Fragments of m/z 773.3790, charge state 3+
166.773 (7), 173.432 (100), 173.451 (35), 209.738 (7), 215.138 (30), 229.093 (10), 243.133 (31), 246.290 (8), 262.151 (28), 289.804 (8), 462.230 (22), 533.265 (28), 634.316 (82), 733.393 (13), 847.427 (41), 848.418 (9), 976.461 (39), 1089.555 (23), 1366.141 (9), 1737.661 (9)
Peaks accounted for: 215.138 is a2, 229.093 is NN internal, 243.133 is b2, 262.151 is y2, 462.230 is y4, 533.265 is y5, 634.316 is y6, 847.427 is y8, 976.461 is y9, 1089.555 is y10
Candidates, best first:
* LESTQNNLNNTLENVTAAESR: tentative
* LESTQNNLNNTIENVTAAESR: tentative
Observed mass: 2317.115 Da

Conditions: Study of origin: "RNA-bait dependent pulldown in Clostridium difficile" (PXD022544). The sample comes from Clostridioides difficile 630. The sample: strain: 630; material: cell lysate; extract: RNA-bait pull-down eluate (streptavidin beads). Proteins were cut into peptides with trypsin. Setup: Orbitrap Fusion, HCD.